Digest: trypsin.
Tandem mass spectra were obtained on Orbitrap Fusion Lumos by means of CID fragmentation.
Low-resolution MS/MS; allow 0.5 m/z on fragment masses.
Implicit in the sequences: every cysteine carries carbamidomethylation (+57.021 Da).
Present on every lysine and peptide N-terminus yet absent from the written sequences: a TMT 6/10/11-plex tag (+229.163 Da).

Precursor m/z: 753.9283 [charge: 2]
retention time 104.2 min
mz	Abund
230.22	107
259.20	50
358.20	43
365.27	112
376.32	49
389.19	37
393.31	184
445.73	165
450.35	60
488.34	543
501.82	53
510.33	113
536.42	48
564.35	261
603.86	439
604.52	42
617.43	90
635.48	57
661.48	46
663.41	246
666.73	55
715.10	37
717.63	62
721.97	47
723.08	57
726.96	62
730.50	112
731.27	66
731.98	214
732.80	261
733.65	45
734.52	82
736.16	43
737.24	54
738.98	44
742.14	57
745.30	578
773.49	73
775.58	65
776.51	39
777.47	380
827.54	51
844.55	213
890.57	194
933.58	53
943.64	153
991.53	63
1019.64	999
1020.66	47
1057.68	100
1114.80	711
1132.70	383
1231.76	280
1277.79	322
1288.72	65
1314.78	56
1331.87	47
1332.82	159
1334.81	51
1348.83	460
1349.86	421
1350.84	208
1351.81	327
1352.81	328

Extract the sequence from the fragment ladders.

Precursor neutral mass is 1505.842 Da (m/z 753.9283, charge state 2+).

Stepping through the y ions from the C-terminus, beginning from water plus a proton (19.018):
y? 488.34: +469.32 = an unread stretch
y? 617.43: +129.09 = E
y? 730.50: +113.07 = L/I
y? 844.55: +114.05 = N
y? 943.64: +99.09 = V
y? 1057.68: +114.04 = N
y? 1114.80: +57.12 = G
From the last y ion up to MH+: 392.05 = Y with the terminal +229.16

The b-ion series, read from the N-terminus, with a start of 1.007 (one proton):
b1 393.31: +392.30 = Y with the terminal +229.16
b2 450.35: +57.04 = G
b3 564.35: +114.00 = N
b4 663.41: +99.06 = V
b5 777.47: +114.06 = N
b6 890.57: +113.10 = L/I
b7 1019.64: +129.07 = E
b8 1132.70: +113.06 = L/I
b9 1231.76: +99.06 = V
b10 1332.82: +101.06 = T
Taking water and the last b ion from MH+ leaves 156.02 = R

The peptide YGNVNLELVTR is the match, with a theoretical mass of 1505.840 Da. These steps cannot tell L from I.

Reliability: 99%
What each peak is: 488.34 (y4) | 617.43 (y5) | 730.50 (y6) | 844.55 (y7) | 943.64 (y8) | 1057.68 (y9) | 1114.80 (y10) | 393.31 (b1) | 450.35 (b2) | 564.35 (b3) | 663.41 (b4) | 777.47 (b5) | 890.57 (b6) | 1019.64 (b7) | 1132.70 (b8) | 1231.76 (b9) | 1332.82 (b10) | 259.20 (y2-17) | 358.20 (y3-17) | 827.54 (y7-17) | 1314.78 (b10-18) | 365.27 (a1) | 536.42 (a3) | 635.48 (a4) | 991.53 (a7) | 745.30 (precursor-18(2+)) | 1020.66 (b7 iso1)